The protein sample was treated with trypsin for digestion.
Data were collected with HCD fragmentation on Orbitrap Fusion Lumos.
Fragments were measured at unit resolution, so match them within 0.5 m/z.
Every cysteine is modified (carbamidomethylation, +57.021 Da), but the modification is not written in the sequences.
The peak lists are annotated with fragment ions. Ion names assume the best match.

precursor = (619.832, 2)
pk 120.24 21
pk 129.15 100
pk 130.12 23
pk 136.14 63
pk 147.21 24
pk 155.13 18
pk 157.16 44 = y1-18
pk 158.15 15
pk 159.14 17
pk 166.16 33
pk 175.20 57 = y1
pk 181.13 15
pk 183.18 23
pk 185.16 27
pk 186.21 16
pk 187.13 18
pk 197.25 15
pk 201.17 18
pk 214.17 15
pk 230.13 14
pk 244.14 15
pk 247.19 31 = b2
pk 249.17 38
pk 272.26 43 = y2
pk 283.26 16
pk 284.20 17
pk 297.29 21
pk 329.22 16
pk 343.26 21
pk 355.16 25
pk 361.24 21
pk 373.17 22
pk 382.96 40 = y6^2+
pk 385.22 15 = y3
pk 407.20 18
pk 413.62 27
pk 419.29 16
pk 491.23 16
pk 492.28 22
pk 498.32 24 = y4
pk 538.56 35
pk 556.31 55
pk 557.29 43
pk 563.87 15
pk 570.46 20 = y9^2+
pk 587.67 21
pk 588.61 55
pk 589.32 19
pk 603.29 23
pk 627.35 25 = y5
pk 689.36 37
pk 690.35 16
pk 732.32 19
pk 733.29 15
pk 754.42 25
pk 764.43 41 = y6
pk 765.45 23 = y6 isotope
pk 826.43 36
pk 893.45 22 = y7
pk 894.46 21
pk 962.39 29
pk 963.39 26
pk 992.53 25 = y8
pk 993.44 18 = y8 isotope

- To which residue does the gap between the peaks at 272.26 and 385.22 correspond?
  The peaks are 112.96 apart, matching leucine or isoleucine (L/I) with residue mass 113.08.

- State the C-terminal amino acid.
  That is arginine (R).

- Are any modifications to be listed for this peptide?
  Yes - oxidation on M2.

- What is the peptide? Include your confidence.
  VM(ox)VEHEILPR - almost certain, 99%

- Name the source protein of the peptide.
  NMN amidohydrolase-like protein YfaY (yfaY, P77808), residues 159 to 168.

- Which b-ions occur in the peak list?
  b2.